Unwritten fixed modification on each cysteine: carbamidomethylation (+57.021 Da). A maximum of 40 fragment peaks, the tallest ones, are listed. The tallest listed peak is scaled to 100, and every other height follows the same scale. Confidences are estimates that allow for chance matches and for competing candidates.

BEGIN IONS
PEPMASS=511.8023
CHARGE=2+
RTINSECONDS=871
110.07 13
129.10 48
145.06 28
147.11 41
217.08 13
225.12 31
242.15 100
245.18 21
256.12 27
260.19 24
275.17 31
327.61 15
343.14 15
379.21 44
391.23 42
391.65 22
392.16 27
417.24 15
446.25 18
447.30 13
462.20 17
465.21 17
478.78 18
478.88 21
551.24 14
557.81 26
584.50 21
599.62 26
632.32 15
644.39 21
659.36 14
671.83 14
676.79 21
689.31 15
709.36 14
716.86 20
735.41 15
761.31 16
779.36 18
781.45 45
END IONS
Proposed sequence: LQHAAELIK
Match confidence: very strong
Next best: none found
Modifications: none; Error: -1.9 ppm; Matched intensity: 45%; Cleavages seen: 4 of 8; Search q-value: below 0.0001; Source protein: Programmed cell death 6-interacting protein (PDCD6IP, Q8WUM4); Location: 277-285; Order not fixed by the main ion series: L1-Q2, A4-L7
Annotated peaks: 242.15 -> b2, 129.10 -> y1-H2O, 781.45 -> y7, 379.21 -> b3, 391.23 -> y7++, 147.11 -> y1, 225.12 -> b2-NH3, 260.19 -> y2, 644.39 -> y6, 446.25 -> y8-H2O++, 632.32 -> b6-H2O, 110.07 -> immonium H

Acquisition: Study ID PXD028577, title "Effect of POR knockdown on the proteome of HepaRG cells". The origin of the sample is Homo sapiens. The sample: strain: HepaRG; material: differentiated HepaRG cells. Protein digestion was performed with trypsin. The peptides were measured on 6550 iFunnel Q-TOF LC/MS.